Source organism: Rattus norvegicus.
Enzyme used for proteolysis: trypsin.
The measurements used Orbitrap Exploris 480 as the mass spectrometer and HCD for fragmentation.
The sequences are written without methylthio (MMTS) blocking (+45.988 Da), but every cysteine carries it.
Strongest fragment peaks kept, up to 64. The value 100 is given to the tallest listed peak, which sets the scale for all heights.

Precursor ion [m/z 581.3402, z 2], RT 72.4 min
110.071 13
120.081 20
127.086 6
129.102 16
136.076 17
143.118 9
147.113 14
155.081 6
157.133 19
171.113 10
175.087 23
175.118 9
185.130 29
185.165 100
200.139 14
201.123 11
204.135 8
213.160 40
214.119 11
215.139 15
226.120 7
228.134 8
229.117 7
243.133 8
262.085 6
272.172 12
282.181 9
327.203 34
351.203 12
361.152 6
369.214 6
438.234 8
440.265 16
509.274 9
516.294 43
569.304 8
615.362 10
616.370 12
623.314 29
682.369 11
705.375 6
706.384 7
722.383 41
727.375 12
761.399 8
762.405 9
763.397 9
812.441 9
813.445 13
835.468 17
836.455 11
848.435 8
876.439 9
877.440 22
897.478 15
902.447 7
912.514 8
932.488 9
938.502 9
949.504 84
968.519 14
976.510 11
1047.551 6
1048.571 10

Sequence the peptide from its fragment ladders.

Neutral precursor mass: 1160.666 Da, from m/z 581.3402 at charge 2+.

y ladder, read from the C-terminal end, beginning with water plus a proton (19.018):
y1 147.113: +128.095 = K
y2 204.135: +57.022 = G
y3 351.203: +147.068 = F
y4 438.234: +87.031 = S
y5 509.274: +71.040 = A
y6 623.314: +114.040 = N
y7 722.383: +99.069 = V
y8 835.468: +113.085 = L/I
y9 949.504: +114.036 = N
y10 1048.571: +99.067 = V
What remains between the final y ion and the whole peptide (MH+)? 113.10 = L/I

For the b series, read from the N-terminus and start from a proton (1.007):
b2 213.160: +212.153 = possibly L/I + V
b3 327.203: +114.043 = N

We match the spectrum to LVNLVNASFGK, calculated mass 1160.655 Da. The masses do not tell L from I, so that choice is not read from the ladders.

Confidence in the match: 0.99
Marked peaks: immonium F 120.08 | y1-H2O 129.10 | y1 147.11 | a2 185.17 | internal-NL-CO 200.14 | y2 204.14 | b2 213.16 | internal-VN 214.12 | internal-NL 228.13 | b3 327.20 | y3 351.20 | y4 438.23 | y5 509.27 | y6 623.31 | y7 722.38 | y8 835.47 | y9-NH3 932.49 | y9 949.50 | y10 1048.57